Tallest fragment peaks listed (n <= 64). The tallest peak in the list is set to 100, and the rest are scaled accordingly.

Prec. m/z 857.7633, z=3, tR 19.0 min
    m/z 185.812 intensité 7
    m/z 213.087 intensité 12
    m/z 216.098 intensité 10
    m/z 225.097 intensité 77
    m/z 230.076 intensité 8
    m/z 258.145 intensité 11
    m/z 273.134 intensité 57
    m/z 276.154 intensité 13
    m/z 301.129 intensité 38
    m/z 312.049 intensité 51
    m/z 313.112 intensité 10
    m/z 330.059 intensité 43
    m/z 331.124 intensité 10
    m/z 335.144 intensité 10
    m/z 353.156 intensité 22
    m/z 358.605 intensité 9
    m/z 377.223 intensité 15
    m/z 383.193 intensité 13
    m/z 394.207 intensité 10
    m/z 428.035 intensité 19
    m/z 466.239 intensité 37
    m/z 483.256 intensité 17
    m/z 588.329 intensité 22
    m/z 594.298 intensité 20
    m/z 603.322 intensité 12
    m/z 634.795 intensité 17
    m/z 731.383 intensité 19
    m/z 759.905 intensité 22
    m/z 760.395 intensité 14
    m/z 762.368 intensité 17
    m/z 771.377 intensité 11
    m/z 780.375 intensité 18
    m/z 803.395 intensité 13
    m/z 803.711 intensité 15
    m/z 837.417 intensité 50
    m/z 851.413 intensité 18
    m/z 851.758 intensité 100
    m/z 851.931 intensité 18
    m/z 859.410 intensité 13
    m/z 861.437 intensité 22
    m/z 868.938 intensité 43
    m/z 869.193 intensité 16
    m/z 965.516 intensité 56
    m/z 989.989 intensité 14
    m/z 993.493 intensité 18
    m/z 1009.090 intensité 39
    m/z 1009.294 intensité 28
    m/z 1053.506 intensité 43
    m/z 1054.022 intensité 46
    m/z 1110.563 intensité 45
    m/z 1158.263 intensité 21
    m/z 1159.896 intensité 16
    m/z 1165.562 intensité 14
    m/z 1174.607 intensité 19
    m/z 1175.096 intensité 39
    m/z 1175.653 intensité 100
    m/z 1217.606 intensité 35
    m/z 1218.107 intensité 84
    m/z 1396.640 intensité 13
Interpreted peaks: 276.154 [y(2)]; 377.223 [y(6)^2]; 965.516 [y(8)]; 483.256 [y(8)^2]; 1175.653 [y(10)]; 588.329 [y(10)^2]; 759.905 [y(13)^2]; 1053.506 [y(19)^2]; 1217.606 [y(22)^2]; 225.097 [b(2)]; 353.156 [b(3)]; 466.239 [b(4)]; 594.298 [b(6)]; 780.375 [b(7)]; 851.413 [b(8)]; 1396.640 [b(13)]; 258.145 [y(2)-18]; 851.931 [y(15)-18^2]; 1165.562 [y(21)-17^2]; 335.144 [b(3)-18]; 762.368 [b(7)-18]; 851.758 [precursor-18^3]; 213.087 [internal-PD]; 216.098 [internal-SQ]; 313.112 [internal-SDQ-18]; 331.124 [internal-SDQ]; 1218.107 [y(22)^2+i]
What it could be:
1. HSQIGAWASDQSQPLPDRHALEK [0.99]
Chemical formula: C111H171N35O36
Matched intensity: 51%
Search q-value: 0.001
Source protein: Pyridoxine/pyridoxamine 5'-phosphate oxidase (pdxH, B8H292)
Protein positions: 140-162
Measured neutral mass: 2570.268 Da
Order not fixed by the main ion series: G5-A6, S9-D10, Q11-Q13, P14-L15, P16-D17, R18-L21, E22-K23

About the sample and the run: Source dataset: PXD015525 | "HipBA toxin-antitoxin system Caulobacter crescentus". The material is from Caulobacter vibrioides NA1000. Sample conditions: strain: NA1000; material: cells; genotype: wild type; time: exponential phase; medium: PYE; extract: SCX fraction, IMAC phosphopeptide enrichment. Proteins were cut into peptides with trypsin. Fragmentation by HCD; spectra measured on Q Exactive.